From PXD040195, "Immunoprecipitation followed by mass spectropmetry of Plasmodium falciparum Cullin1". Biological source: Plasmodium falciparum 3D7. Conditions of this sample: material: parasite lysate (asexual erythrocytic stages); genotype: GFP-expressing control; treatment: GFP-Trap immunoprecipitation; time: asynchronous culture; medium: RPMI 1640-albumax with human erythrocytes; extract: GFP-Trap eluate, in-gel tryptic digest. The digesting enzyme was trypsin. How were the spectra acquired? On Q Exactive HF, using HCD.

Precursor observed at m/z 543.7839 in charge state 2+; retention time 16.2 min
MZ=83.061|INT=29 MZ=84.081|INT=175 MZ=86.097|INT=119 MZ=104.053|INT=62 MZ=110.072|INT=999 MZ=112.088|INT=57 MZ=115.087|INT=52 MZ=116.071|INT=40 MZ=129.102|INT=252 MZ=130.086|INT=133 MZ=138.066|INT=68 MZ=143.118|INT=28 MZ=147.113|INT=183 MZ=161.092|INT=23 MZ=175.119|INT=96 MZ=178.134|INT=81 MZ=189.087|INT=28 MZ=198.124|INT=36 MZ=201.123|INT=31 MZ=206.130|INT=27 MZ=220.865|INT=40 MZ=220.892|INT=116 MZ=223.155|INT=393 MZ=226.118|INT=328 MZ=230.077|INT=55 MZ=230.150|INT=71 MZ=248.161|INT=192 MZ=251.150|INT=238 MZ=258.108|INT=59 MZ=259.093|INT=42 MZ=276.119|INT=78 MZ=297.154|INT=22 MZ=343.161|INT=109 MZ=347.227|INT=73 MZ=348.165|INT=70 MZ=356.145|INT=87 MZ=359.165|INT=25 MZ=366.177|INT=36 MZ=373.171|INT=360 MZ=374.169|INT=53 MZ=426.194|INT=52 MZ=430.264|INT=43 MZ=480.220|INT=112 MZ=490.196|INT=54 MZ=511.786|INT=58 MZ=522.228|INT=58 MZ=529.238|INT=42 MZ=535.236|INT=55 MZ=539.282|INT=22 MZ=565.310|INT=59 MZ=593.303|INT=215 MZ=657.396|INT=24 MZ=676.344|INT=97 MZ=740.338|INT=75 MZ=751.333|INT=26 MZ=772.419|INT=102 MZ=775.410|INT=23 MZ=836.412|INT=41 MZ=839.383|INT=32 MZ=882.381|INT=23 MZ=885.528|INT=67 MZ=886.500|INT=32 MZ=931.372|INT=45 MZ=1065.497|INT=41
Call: HLDNLM[+15.9949]VTK
Match confidence: high
Modifications: oxidation on M6; Theoretical neutral mass: 1085.5539 Da; Precursor error: -0.6 ppm; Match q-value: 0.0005; Organism: Plasmodium falciparum; Order taken from the database: H1-L2
Marked peaks:
MZ=83.061|INT=29 [?] MZ=84.081|INT=175 [imm K-NH3] MZ=86.097|INT=119 [imm L/I] MZ=104.053|INT=62 [imm M] MZ=110.072|INT=999 [imm H] MZ=112.088|INT=57 [?] MZ=115.087|INT=52 [?] MZ=116.071|INT=40 [?] MZ=129.102|INT=252 [y1-H2O] MZ=130.086|INT=133 [y1-NH3] MZ=138.066|INT=68 [?] MZ=143.118|INT=28 [?] MZ=147.113|INT=183 [y1] MZ=161.092|INT=23 [?] MZ=175.119|INT=96 [?] MZ=178.134|INT=81 [?] MZ=189.087|INT=28 [?] MZ=198.124|INT=36 [?] MZ=201.123|INT=31 [internal VT] MZ=206.130|INT=27 [?] MZ=220.865|INT=40 [?] MZ=220.892|INT=116 [?] MZ=223.155|INT=393 [a2] MZ=226.118|INT=328 [?] MZ=230.077|INT=55 [internal DN] MZ=230.150|INT=71 [y2-H2O] MZ=248.161|INT=192 [y2] MZ=251.150|INT=238 [b2] MZ=258.108|INT=59 [?] MZ=259.093|INT=42 [?] MZ=276.119|INT=78 [?] MZ=297.154|INT=22 [b5^2+] MZ=343.161|INT=109 [internal LDN] MZ=347.227|INT=73 [y3] MZ=348.165|INT=70 [b3-H2O] MZ=356.145|INT=87 [?] MZ=359.165|INT=25 [?] MZ=366.177|INT=36 [b3] MZ=373.171|INT=360 [?] MZ=374.169|INT=53 [?] MZ=426.194|INT=52 [?] MZ=430.264|INT=43 [y4-CH4SO] MZ=480.220|INT=112 [b4] MZ=490.196|INT=54 [internal DNLM[+15.9949]] MZ=511.786|INT=58 [parent-CH4SO^2+] MZ=522.228|INT=58 [?] MZ=529.238|INT=42 [?] MZ=535.236|INT=55 [?] MZ=539.282|INT=22 [?] MZ=565.310|INT=59 [a5] MZ=593.303|INT=215 [b5] MZ=657.396|INT=24 [y6-CH4SO] MZ=676.344|INT=97 [b6-CH4SO] MZ=740.338|INT=75 [b6] MZ=751.333|INT=26 [?] MZ=772.419|INT=102 [y7-CH4SO] MZ=775.410|INT=23 [b7-CH4SO] MZ=836.412|INT=41 [y7] MZ=839.383|INT=32 [?] MZ=882.381|INT=23 [?] MZ=885.528|INT=67 [?] MZ=886.500|INT=32 [?] MZ=931.372|INT=45 [?] MZ=1065.497|INT=41 [?]